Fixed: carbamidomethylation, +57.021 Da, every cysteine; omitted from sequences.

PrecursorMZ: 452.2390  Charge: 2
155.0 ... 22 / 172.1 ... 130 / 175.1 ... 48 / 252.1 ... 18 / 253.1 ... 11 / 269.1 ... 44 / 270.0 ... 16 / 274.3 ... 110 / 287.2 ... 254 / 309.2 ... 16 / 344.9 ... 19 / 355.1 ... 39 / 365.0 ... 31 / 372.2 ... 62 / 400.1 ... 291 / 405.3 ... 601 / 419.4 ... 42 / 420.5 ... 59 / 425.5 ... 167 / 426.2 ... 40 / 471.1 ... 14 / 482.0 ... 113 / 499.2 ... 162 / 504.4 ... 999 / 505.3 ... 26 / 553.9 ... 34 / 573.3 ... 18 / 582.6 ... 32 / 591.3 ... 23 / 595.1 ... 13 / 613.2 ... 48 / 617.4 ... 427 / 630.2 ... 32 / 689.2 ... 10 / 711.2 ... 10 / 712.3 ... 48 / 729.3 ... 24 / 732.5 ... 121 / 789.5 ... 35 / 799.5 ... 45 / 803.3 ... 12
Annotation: y1 +R (175.1) | y2 +V (274.3) | y3 +M (405.3) | y4 +V (504.4) | y5 +I (617.4) | y6 +D (732.5) | y7 +G (789.5) | b2 +NG (172.1) | b3 +D (287.2) | b4 +I (400.1) | b5 +V (499.2) | b6 +M (630.2) | b7 +V (729.3) | b2-NH3 (155.0) | b3-H2O (269.1) | b6-NH3 (613.2) | b7-NH3 (712.3) | a4 (372.2) | y4 M+1 (505.3)
Rank 1: NGDIVMVR 99%
Modifications: none; Formula: C37H66N12O12S; Mass error: -1.0 ppm; Intensity explained: 82%; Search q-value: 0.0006; Source protein: Ribonuclease R (rnr, O32231); Location: 108-115; Protein's organism: Bacillus subtilis; Order not shown by the fragments: none

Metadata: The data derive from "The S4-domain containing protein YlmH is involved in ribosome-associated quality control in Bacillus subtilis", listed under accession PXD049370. The analysed material came from Bacillus subtilis subsp. subtilis str. 168. Sample conditions: strain: 168; material: cells; medium: LB; extract: anti-FLAG affinity pull-down, in-gel tryptic digest. Proteins were cut into peptides with trypsin. Instrument used: Q Exactive Plus. Expect fragment mass errors of up to 0.5 m/z.